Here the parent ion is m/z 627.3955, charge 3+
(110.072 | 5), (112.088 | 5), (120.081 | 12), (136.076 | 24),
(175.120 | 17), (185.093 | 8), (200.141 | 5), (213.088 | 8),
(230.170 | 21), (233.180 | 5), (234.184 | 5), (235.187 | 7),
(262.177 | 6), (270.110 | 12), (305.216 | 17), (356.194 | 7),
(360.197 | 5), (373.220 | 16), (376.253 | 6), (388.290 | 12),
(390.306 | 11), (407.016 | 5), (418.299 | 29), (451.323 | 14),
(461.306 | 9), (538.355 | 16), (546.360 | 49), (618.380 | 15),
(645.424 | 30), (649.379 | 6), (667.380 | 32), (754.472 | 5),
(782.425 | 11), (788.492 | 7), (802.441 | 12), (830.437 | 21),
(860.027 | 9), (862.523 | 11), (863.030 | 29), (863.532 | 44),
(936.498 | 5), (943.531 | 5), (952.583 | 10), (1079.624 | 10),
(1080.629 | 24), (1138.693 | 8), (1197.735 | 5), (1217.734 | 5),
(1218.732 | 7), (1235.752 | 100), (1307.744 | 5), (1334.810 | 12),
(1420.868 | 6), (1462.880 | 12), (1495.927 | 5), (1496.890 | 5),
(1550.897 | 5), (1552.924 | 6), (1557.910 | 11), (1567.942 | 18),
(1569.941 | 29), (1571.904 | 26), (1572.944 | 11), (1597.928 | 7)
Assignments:
112.09	immonium R-NH3
120.08	immonium F
175.12	y1
305.22	whole tag
356.19	y3-NH3
373.22	y3
390.31	a1
418.30	b1
546.36	b2
618.38	y8^2
645.42	b3
754.47	b8^2
788.49	y4-NH3
863.53	int. PSVFK[+304.2071]
952.58	y5
1138.69	y7
1217.73	y8-H2O
1218.73	y8-NH3
1235.75	y8
1334.81	y9
1462.88	y10
Rank 1: [+304.2071]-LQVPSVFK[+304.2071]PTR, near certain
Chemical formula: C75[13C]14H148N18[15N]4O21; Precursor mass error: +5.6 ppm; Backbone bonds with an ion: 7 of 10; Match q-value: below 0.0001; Protein match: Sodium-driven chloride bicarbonate exchanger (Slc4a10, Q5DTL9); Position in protein: 786-796; Species: Mus musculus; Precursor neutral mass: 1879.165 Da; Stretches of unproven order: S5-V6, F7-K8, P9-T10

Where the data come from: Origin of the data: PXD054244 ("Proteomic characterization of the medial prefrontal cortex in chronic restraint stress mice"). Sample source (organism): Mus musculus. Conditions of this sample: material: medial prefrontal cortex. The peptides come from proteins digested with trypsin. The instrument in this experiment was Orbitrap Fusion Lumos.